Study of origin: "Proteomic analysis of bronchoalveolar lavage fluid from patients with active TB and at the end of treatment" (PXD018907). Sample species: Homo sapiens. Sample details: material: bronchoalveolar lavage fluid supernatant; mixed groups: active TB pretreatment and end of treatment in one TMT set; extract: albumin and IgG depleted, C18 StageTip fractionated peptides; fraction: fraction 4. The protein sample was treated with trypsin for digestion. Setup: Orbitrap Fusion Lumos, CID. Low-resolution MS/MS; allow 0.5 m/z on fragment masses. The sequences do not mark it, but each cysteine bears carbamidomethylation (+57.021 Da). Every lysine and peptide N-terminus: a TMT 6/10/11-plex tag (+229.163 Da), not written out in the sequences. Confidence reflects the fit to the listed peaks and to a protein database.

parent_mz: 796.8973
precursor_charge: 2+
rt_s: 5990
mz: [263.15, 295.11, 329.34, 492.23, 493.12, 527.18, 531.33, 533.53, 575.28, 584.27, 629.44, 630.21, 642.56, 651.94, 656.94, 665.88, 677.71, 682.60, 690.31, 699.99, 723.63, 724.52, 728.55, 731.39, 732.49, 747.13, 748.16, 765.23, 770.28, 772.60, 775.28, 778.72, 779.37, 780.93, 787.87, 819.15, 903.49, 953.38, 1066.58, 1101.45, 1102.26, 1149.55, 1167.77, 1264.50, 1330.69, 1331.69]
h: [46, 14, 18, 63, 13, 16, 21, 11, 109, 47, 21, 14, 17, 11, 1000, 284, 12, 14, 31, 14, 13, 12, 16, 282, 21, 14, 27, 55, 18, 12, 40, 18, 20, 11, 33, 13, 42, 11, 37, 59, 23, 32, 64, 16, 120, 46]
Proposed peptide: VYPGEQYTYML (prob. 0.99)
Modifications: only the fixed ones
Molecular formula: C72[13C]4H110N13[15N]O21S
Precursor error: +0.3 ppm
Matched intensity: 24%
Bond coverage: 6 of 10
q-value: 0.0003
Protein's organism: Homo sapiens
Specificity: one end was not made by the enzyme
Order not shown by the fragments: V1-Y2, P3-E5, M10-L11
Identified fragments: 263.15 (y_2); 492.23 (b_2); 493.12 (b_2 isotope); 629.44 (b_4-NH3); 690.31 (y_5); 775.28 (b_5); 787.87 (prec-H2O^2); 903.49 (b_6); 1066.58 (b_7); 1101.45 (y_9); 1102.26 (y_9 isotope); 1149.55 (b_8-H2O); 1167.77 (b_8); 1330.69 (b_9); 1331.69 (b_9 isotope)